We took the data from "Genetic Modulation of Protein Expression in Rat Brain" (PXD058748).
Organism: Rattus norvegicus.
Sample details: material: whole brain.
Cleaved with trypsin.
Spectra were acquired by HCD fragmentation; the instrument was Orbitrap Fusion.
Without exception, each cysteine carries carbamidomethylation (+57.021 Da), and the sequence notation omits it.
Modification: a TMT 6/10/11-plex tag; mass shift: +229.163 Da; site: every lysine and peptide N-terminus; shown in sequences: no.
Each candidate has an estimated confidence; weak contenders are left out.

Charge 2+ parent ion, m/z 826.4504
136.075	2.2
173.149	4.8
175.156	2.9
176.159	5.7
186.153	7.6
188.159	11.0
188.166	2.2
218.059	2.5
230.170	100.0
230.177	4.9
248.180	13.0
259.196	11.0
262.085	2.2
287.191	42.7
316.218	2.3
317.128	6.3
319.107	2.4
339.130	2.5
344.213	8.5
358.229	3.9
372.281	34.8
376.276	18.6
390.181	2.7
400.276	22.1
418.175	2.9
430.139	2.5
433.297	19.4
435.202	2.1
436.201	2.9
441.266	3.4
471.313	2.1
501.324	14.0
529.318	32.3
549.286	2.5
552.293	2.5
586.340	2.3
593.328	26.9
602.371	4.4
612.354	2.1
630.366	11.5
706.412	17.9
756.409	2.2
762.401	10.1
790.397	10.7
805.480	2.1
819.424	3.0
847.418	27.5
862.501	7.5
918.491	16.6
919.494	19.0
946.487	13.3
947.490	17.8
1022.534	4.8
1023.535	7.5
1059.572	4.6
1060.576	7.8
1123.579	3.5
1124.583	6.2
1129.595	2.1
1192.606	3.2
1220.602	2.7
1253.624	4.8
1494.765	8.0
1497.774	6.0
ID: GIETCGVLCGK (confidence 0.99)
Mods: only the fixed ones
Formula: C64[13C]8H124N16[15N]2O21S2
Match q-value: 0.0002
Order not shown by the fragments: none
Interpreted peaks: [(218.059, "int(CG)"), (230.170, "intact tag"), (259.196, "a1"), (262.085, "int(TC)"), (287.191, "b1"), (317.128, "int(CGV)"), (319.107, "int(TCG)"), (372.281, "a2"), (376.276, "y1"), (400.276, "b2"), (418.175, "int(TCGV)"), (433.297, "y2"), (501.324, "a3"), (529.318, "b3"), (593.328, "y3"), (602.371, "a4"), (612.354, "b4-H2O"), (630.366, "b4"), (706.412, "y4"), (762.401, "a5"), (790.397, "b5"), (805.480, "y5"), (819.424, "a6"), (847.418, "b6"), (862.501, "y6"), (918.491, "a7"), (919.494, "a7 iso1"), (946.487, "b7"), (1022.534, "y7"), (1059.572, "b8"), (1123.579, "y8")]